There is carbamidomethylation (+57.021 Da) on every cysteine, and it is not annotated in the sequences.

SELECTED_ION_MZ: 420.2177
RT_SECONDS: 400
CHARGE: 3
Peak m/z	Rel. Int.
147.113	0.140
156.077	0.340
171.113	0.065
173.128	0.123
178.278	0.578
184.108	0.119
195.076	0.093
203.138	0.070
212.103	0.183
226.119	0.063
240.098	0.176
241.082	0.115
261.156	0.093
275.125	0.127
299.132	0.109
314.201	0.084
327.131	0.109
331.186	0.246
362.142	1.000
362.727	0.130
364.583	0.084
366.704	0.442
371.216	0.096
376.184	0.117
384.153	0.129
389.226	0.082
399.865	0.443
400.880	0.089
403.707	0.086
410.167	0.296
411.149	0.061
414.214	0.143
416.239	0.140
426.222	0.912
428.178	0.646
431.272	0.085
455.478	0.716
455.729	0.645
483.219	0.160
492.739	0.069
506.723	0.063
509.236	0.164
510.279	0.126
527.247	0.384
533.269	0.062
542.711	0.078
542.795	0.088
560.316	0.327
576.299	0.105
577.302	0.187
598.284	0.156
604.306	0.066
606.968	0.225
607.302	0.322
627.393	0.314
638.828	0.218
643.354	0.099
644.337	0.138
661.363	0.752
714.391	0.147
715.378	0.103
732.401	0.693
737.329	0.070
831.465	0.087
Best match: QE[-18.0106]STVATERQK - 40% or QES[-18.0106]TVATERQK - 25% or QEST[-18.0106]VATERQK - 20%
Measured neutral mass: 1257.631 Da
Explained peaks for the leading candidate: y5 = 661.36, y6 = 732.40, b4 = 428.18, y6++ = 366.70, b5 = 527.25, y4 = 560.32, b4-H2O = 410.17, y5++ = 331.19, a2 = 212.10, b2 = 240.10, b5-H2O = 509.24, b6 = 598.28, y6-H2O = 714.39, precursor-H2O+++ = 414.21, y1 = 147.11, y7++ = 416.24, y5-NH3 = 644.34, y9++ = 510.28, b3 = 327.13, a3 = 299.13, y6-NH3 = 715.38, y5-H2O = 643.35, y7 = 831.47, y3 = 431.27, b9++ = 492.74, int VA = 171.11, b4-NH3 = 411.15

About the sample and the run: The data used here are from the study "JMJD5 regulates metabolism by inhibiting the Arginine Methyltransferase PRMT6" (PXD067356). The study covers Homo sapiens and Mus musculus. The sample: genotype: JMJD5 wild type. The enzyme used for digestion was trypsin. Mass spectrometer: Orbitrap Fusion Lumos. Fragmentation method: HCD.